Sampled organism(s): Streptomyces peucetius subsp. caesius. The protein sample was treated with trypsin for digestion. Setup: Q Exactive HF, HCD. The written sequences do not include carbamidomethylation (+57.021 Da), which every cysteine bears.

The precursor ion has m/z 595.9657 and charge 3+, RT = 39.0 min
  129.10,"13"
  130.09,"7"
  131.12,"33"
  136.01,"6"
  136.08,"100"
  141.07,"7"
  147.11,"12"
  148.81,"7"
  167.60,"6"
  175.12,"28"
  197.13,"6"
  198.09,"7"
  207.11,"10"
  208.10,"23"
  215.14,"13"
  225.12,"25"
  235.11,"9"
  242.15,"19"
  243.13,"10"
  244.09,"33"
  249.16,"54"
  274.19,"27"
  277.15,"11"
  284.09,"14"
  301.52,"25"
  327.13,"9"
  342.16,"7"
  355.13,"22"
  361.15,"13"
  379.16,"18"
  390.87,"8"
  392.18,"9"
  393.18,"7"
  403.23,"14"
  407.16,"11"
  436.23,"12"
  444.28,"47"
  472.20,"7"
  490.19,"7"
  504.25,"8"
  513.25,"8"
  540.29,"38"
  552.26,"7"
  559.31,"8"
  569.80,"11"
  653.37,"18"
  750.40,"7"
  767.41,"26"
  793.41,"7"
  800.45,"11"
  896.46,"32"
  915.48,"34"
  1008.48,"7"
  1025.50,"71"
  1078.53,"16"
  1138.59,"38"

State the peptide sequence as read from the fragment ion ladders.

The precursor at m/z 595.9657, charge 3+, has a neutral mass of 1784.875 Da.

y ladder, starting at 19.018 for water plus a proton, read from the C-terminus:
y1 175.12: +156.10 = R
y2 274.19: +99.07 = V
y3 403.23: +129.04 = E
y4 540.29: +137.06 = H
y5 653.37: +113.08 = L/I
y6 767.41: +114.04 = N
y7 896.46: +129.05 = E
y8 1025.50: +129.04 = E
y9 1138.59: +113.09 = L/I
Mass difference, last y ion to MH+: 647.29 = residues left unassigned

These singly charged ions give only part of the sequence: (647.29 Da)LEENLHEVR. L stands for leucine or isoleucine, which have the same mass.

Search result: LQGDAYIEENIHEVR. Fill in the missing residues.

The gap of 647.29 is LQGDAY, calculated 647.291.
Calculated mass 1784.869 Da; observed 1784.875 Da.

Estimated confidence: 0.99
Assigned peaks: 136.08 immonium Y | 175.12 y1 | 207.11 int AY-CO | 215.14 int IE-CO | 225.12 b2-NH3 | 235.11 int AY | 242.15 b2 | 243.13 int IE | 244.09 int EN | 274.19 y2 | 403.23 y3 | 407.16 int GDAY | 504.25 y8-H2O++ | 513.25 y8++ | 540.29 y4 | 569.80 y9++ | 653.37 y5 | 750.40 y6-NH3 | 767.41 y6 | 896.46 y7 | 1008.48 y8-NH3 | 1025.50 y8 | 1138.59 y9
Likely co-fragmented peptide: IYDLQDPSIK (2+, m/z 596.32): 147.11 y1 | 277.15 b2 | 392.18 b3 | 444.28 y4 | 559.31 y5 | 800.45 y7 | 915.48 y8